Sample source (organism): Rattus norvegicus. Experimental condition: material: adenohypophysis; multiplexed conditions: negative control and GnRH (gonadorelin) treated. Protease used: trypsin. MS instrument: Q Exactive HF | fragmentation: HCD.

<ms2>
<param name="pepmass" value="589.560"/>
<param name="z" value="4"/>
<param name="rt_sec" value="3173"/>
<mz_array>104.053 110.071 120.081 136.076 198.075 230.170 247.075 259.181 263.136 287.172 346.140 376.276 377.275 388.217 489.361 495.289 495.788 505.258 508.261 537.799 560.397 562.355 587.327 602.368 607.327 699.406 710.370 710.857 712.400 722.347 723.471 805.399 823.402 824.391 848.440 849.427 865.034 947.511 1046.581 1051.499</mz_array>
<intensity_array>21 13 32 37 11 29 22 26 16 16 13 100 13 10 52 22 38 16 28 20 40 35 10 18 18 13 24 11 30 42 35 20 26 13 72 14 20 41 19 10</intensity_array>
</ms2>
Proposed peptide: (tmt)-YDVDTLDMVFLDHWK(tmt)
Estimated confidence: almost certain, 99%
Lower-ranked matches: -
Mods: a TMT 6/10/11-plex tag on the N-terminus and a TMT 6/10/11-plex tag on K15
Formula: C104[13C]8H165N21[15N]2O30S
Theoretical neutral mass: 2354.2023 Da
Matched intensity: 49%
Backbone bonds with an ion: 11 of 14
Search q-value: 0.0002
Protein: Catechol O-methyltransferase (Comt, P22734)
Location: 173-187
Observed mass: 2354.211 Da
Fragment ions: 376.276 [y1] | 562.355 [y2] | 699.406 [y3] | 537.799 [y6++] | 587.327 [y7++] | 710.370 [y9++] | 508.261 [b2] | 607.327 [b3] | 722.347 [b4] | 823.402 [b5] | 1051.499 [b7] | 805.399 [b5-H2O] | 247.075 [DM internal] | 346.140 [DMV internal] | 104.053 [immonium M] | 110.071 [immonium H] | 120.081 [immonium F] | 136.076 [immonium Y] | 230.170 [cleaved tag]